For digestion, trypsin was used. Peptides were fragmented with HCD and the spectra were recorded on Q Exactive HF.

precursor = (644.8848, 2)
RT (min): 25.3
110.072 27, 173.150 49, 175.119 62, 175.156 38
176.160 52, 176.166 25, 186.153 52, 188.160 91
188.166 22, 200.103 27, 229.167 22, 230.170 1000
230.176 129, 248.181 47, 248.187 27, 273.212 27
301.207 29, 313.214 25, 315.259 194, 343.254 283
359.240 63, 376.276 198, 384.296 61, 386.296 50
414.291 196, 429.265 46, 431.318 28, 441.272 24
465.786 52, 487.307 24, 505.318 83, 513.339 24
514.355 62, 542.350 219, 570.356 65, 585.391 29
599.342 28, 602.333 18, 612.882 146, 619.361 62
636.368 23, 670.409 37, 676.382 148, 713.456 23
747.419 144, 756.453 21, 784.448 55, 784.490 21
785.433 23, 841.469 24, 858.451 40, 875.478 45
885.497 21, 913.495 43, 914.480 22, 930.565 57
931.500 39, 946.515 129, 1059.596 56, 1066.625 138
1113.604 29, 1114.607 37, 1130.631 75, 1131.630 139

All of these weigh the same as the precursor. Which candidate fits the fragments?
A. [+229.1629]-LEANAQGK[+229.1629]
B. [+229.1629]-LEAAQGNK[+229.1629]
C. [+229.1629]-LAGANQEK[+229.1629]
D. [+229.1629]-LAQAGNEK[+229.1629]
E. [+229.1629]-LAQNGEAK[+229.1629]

Best fit: D

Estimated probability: 0.99
Peak annotations:
intact tag 230.17
b1 343.25
b3 542.35
y1 376.28
b2 414.29
a1 315.26
y4 676.38
y5 747.42
y7 946.52
y2 505.32
a3 514.36
y3 619.36
b6 784.45
a2 386.30
y6 875.48
b7 913.50
y6-NH3 858.45
b5 670.41
internal-AQ 200.10
y2-H2O 487.31
prec-NH3++ 636.37
a7 885.50
a6 756.45
y3-NH3 602.33